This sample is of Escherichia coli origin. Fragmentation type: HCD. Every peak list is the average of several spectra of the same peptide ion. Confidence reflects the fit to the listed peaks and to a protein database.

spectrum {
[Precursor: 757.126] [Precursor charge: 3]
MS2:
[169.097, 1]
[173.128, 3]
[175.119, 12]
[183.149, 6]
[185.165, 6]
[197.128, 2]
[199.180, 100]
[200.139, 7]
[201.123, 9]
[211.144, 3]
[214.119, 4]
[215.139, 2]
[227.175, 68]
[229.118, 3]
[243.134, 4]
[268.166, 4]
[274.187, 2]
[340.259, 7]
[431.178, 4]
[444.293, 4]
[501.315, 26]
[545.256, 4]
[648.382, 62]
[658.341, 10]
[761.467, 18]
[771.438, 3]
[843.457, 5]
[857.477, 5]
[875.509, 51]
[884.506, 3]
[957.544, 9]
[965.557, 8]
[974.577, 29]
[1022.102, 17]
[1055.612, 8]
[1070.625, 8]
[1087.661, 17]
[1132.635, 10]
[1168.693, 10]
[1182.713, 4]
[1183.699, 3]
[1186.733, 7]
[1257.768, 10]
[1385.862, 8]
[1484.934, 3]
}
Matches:
- IILSDDKVKAVLVNIFGGIVR, 99%
Formula: C105H181N27O28 | Calculated mass: 2268.3569 Da | Intensity explained: 84% | Protein match: Succinate--CoA ligase [ADP-forming] subunit beta (sucC, P0A836) | Protein's organism: Escherichia coli | Residues the ladder does not order: S4-K7, G18-I19
Fragment assignments:
173.128 → int(LS-CO)
175.119 → y1
199.180 → a2
200.139 → int(KA)
201.123 → int(LS)
214.119 → int(VN)
227.175 → b2
274.187 → y2
340.259 → b3
431.178 → int(LSDD)
444.293 → y4
501.315 → y5
648.382 → y6
761.467 → y7
875.509 → y8
884.506 → b8
957.544 → y9-NH3
965.557 → y18 2+
974.577 → y9
1022.102 → y19 2+
1087.661 → y10
1182.713 → b11
1183.699 → b11 isotope
1186.733 → y11
1257.768 → y12
1385.862 → y13
1484.934 → y14